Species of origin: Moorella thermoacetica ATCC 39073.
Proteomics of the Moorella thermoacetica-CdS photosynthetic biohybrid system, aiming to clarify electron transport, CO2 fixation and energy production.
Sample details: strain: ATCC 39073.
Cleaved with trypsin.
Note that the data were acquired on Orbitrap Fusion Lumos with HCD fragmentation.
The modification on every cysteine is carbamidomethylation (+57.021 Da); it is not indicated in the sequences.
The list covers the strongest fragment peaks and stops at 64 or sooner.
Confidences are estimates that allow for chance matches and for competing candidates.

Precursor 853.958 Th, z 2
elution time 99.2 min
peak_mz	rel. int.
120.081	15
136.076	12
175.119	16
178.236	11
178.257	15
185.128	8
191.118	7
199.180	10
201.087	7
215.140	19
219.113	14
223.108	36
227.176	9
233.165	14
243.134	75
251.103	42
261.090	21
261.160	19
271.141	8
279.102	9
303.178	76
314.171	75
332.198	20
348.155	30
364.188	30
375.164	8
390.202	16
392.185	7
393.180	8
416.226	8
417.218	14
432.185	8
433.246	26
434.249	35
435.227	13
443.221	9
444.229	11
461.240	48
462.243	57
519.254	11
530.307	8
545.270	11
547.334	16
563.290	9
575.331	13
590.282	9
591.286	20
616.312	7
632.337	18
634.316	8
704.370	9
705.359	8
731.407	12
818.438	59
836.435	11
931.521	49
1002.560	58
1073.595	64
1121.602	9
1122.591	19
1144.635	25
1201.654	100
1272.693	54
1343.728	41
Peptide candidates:
1) SYIAAGAAAISVLTDQR [0.99]
Chemical formula: C74H123N21O25 | Calculated monoisotopic mass: 1705.8999 Da | Cleavages seen: 14 of 16 | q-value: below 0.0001 | Neutral mass: 1705.901 Da
Fragment annotation:
m/z 136.076: Imm-Y
m/z 175.119: y1+
m/z 185.128: int IA
m/z 215.140: int LT
m/z 223.108: a2+
m/z 251.103: b2+
m/z 271.141: int AAGA
m/z 303.178: y2+
m/z 364.188: b3+
m/z 417.218: b4-H2O+
m/z 435.227: b4+
m/z 519.254: y4+
m/z 545.270: b6-H2O+
m/z 616.312: b7-H2O+
m/z 632.337: y5+
m/z 634.316: b7+
m/z 705.359: b8+
m/z 731.407: y6+
m/z 818.438: y7+
m/z 931.521: y8+
m/z 1002.560: y9+
m/z 1073.595: y10+
m/z 1144.635: y11+
m/z 1201.654: y12+
m/z 1272.693: y13+
m/z 1343.728: y14+